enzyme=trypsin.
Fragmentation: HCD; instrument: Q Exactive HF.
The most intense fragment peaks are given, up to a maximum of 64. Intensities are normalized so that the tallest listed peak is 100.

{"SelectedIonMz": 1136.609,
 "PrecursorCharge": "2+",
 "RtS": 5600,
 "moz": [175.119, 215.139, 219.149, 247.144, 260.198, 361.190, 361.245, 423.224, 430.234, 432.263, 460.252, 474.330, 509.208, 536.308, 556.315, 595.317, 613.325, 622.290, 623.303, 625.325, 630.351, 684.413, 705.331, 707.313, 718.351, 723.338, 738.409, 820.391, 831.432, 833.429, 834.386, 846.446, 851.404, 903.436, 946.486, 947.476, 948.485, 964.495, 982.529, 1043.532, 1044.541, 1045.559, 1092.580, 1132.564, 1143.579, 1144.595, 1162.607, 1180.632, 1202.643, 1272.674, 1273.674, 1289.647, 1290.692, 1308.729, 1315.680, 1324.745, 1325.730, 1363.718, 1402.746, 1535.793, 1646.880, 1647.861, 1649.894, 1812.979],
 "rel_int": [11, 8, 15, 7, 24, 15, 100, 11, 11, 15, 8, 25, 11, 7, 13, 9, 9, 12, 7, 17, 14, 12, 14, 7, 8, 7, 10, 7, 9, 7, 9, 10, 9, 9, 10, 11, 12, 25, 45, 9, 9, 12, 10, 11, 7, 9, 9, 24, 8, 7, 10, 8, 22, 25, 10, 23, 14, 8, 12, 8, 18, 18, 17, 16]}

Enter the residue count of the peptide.
It has 21 residues.

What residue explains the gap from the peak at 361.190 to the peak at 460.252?
The observed gap, 99.062, agrees with the residue mass of valine (V), 99.068.

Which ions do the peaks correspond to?
361.245 = y3, 982.529 = y8, 474.330 = y4, 1308.729 = y11, 964.495 = b10, 1180.632 = y10, 260.198 = y2, 1290.692 = b13, 1649.894 = y15, 625.325 = y5, 1812.979 = y16, 219.149 = a2, 361.190 = b4, 432.263 = a5, 556.315 = internal-PTPFL, 948.485 = b10-NH3 isotope, 622.290 = internal-PFLC[+47.9847]L, 947.476 = b10-NH3, 509.208 = internal-PFLC[+47.9847], 946.486 = b10-H2O, 738.409 = y6, 1273.674 = b13-NH3, 1092.580 = b11, 1162.607 = y10-H2O, 595.317 = b12++, 834.386 = b9-NH3, 851.404 = b9, 460.252 = b5, 215.139 = internal-LT, 247.144 = b2, 707.313 = internal-PTPFLC[+47.9847], 1272.674 = b13-H2O, 723.338 = internal-PFLC[+47.9847]LT

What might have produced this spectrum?
FVGGVYGGNIKPTPFLC[+47.9847]LTLK
Probability correct: 90%

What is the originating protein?
Pre-mRNA-splicing factor 38A (PRPF38A, Q8NAV1), residues 56 to 76.